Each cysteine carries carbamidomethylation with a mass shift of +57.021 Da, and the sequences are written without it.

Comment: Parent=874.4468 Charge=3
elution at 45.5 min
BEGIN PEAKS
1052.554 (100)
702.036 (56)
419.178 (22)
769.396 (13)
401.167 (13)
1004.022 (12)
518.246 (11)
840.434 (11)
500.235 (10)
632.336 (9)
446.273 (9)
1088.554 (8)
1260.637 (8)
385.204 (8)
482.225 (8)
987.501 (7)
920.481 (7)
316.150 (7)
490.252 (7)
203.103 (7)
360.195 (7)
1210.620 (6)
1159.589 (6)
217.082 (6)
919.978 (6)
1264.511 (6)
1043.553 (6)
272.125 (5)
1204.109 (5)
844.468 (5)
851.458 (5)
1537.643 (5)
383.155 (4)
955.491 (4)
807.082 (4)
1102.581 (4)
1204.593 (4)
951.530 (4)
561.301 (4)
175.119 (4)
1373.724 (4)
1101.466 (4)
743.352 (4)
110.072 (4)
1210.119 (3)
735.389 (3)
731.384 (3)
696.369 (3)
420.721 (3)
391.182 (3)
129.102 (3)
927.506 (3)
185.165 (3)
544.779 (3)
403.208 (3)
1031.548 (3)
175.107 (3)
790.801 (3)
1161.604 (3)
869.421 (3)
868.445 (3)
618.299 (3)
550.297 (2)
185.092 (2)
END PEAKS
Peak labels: 110.072 imm(H), 175.107 a2, 175.119 y1, 185.092 b2-H2O, 203.103 b2, 217.082 internal SE, 272.125 b3-H2O, 316.150 internal SEV, 385.204 y7²⁺, 391.182 a4, 401.167 b4-H2O, 403.208 internal PPAH, 419.178 b4, 420.721 y8²⁺, 446.273 y4, 490.252 a5, 500.235 b5-H2O, 518.246 b5, 544.779 y10²⁺, 561.301 y5, 632.336 y6, 735.389 y14-NH3²⁺, 769.396 y7, 807.082 y24³⁺, 840.434 y8, 851.458 y17²⁺, 868.445 precursor-H2O³⁺, 919.978 y18²⁺, 920.481 y18²⁺ 13C, 955.491 y19²⁺, 987.501 y9, 1004.022 y20²⁺, 1043.553 y21-H2O²⁺, 1052.554 y21²⁺, 1088.554 y10, 1159.589 y11, 1210.119 y24²⁺, 1210.620 y24²⁺ 13C, 1260.637 y12, 1373.724 y13
Proposed sequence: TTSEVPPAHGSALLTATFAHADSALR
P(correct): 0.99
Modifications: none
Elemental formula: C114H181N33O38
Theoretical neutral mass: 2620.3245 Da
Mass error: -2.3 ppm
Precursor neutral mass: 2620.319 Da
Residues whose order the peaks leave open: S3-E4, G10-L13, S23-L25

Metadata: Source species: Homo sapiens. The technique used to fragment the peptides was HCD.